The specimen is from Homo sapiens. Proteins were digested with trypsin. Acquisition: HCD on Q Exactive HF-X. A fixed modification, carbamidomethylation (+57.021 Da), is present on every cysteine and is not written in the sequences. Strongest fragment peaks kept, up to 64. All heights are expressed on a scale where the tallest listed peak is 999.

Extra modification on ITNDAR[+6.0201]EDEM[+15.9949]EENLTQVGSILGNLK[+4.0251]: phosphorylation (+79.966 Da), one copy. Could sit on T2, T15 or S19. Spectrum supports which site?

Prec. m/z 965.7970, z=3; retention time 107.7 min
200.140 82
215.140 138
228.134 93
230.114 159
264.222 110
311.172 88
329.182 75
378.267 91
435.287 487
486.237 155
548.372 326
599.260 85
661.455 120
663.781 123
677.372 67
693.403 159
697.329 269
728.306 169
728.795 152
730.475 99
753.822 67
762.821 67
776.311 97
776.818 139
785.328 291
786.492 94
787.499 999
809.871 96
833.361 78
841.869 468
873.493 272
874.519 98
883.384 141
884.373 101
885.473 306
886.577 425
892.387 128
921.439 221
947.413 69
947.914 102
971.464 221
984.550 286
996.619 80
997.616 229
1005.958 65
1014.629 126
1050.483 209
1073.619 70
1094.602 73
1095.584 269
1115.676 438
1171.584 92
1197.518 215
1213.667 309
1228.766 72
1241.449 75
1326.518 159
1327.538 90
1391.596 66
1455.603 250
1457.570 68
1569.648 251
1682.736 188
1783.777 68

The peptide is ITNDAR[+6.0201]EDEM[+15.9949]EENLTQVGS[+79.9663]ILGNLK[+4.0251], with the modification on S19. The fragment evidence, y8 at 885.473, b15++ at 892.387 and y9 at 984.550, agrees with S19 but not with T15. Putting the modification on S19 matches b13++ at 785.328, b14++ at 841.869 and y8 at 885.473; putting it on T2 does not.

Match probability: 0.99
Interpreted peaks:
y2	264.222
y3	378.267
y4	435.287
y5	548.372
y6	661.455
y8	885.473
y9	984.550
b2	215.140
b3	329.182
b6	677.372
b8	921.439
b9	1050.483
b10	1197.518
b10++	599.260
b11++	663.781
b12	1455.603
b12++	728.306
b13	1569.648
b13++	785.328
b14	1682.736
b14++	841.869
b15	1783.777
b15++	892.387
b17++	1005.958
y7-H3PO4	730.475
y8-H3PO4	787.499
y10-H3PO4	1014.629
y10-H2O	1094.602
y10-NH3	1095.584
y11-H3PO4	1115.676
y12-H3PO4	1228.766
b3-H2O	311.172
b13-NH3++	776.818
b14-NH3++	833.361
b15-H2O++	883.384
b16-H2O++	947.413
b16-NH3++	947.914
NL-CO internal	200.140
NL internal	228.134
TQ internal	230.114